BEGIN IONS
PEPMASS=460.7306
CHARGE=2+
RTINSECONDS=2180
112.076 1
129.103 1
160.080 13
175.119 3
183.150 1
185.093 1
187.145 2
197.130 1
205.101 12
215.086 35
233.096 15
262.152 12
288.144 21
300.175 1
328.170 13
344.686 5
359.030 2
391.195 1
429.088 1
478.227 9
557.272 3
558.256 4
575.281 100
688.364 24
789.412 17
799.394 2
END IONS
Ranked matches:
  MTLPSESR	secure, 99%
Mods: none; Calculated monoisotopic mass: 919.4433 Da; Error: +3.6 ppm; Explained intensity: 91%; Bond coverage: 7 of 7; Species: Homo sapiens; Precursor neutral mass: 919.447 Da; Residues whose order the peaks leave open: none
Annotation: y_1 = 175.119; y_2 = 262.152; y_3 = 391.195; y_4 = 478.227; y_5 = 575.281; y_5²⁺ = 288.144; y_6 = 688.364; y_6²⁺ = 344.686; y_7 = 789.412; b_2 = 233.096; y_5-H2O = 557.272; y_5-NH3 = 558.256; b_2-H2O = 215.086; b_3-H2O = 328.170; a_2 = 205.101; internal PS = 185.093

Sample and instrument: The specimen is from Homo sapiens. Method used for fragmentation: HCD.